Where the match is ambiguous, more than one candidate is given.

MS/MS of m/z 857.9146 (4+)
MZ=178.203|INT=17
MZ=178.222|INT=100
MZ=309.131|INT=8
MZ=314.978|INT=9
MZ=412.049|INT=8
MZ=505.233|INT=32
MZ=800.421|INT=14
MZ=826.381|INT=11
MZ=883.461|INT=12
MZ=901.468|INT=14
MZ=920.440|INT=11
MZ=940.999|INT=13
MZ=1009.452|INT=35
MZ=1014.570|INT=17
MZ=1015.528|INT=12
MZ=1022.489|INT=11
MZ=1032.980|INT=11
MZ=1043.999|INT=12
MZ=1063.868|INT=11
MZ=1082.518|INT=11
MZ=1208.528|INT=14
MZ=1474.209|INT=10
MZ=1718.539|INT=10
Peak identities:
  505.233 y_8++
  800.421 b_8+
  883.461 b_9-H2O+
  901.468 b_9+
  920.440 y_16++
  1009.452 y_8+
Candidates:
1) GTAERTLATLSENNMEAKFLGNAPC[Carbamidomethyl]GHYTFK - about even, 60%
Neutral mass: 3427.629 Da

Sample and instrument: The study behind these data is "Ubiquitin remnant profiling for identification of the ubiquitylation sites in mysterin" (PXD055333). organism=Homo sapiens. Recorded for this sample: strain: HEK293T; material: cells; genotype: mysterin RING finger mutant (H4014N) overexpression; extract: K-ε-GG ubiquitin remnant peptide enrichment. Enzymatic digestion was performed using trypsin. Run on Orbitrap Fusion Lumos, fragmented with HCD.